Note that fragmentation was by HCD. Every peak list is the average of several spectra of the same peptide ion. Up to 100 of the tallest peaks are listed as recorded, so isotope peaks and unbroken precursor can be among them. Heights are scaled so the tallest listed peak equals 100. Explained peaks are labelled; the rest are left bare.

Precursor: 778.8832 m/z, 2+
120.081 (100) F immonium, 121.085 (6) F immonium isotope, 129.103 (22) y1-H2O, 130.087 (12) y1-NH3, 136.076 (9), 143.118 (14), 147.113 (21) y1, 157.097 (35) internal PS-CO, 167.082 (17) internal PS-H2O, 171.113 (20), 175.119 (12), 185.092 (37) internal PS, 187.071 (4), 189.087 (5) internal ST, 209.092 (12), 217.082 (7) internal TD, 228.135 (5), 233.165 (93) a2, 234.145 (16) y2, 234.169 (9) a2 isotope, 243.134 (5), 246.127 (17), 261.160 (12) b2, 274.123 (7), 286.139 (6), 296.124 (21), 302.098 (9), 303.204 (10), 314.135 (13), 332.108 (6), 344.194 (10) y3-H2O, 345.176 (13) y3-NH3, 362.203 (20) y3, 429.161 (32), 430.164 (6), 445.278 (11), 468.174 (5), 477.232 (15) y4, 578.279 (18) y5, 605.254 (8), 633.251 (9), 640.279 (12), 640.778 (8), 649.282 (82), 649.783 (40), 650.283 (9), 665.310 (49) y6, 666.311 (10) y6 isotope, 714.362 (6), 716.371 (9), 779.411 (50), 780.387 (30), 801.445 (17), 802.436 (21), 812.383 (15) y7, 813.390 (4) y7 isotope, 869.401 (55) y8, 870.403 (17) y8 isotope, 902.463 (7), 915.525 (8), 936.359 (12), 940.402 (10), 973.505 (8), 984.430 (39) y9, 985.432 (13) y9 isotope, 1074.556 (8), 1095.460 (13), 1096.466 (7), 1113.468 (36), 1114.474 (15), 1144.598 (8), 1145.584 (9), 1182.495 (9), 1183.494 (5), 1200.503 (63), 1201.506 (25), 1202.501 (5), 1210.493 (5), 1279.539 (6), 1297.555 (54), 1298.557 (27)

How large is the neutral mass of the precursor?
Computed: 1555.752 Da. Method: (m/z − 1.00728) × 2.

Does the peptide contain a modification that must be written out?
None to report.

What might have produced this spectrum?
FIPSKDGFSTDQSK
Est. probability: 99%

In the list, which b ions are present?
b2.

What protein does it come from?
Uncharacterized protein YecH (yecH, P46887), residues 62 to 75.

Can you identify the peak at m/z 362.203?
That's y3 at m/z 362.203, in other words the last 3 residues (QSK), charge 1+.

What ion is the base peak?
Peak at m/z 120.081, assigned F immonium: the immonium ion of phenylalanine.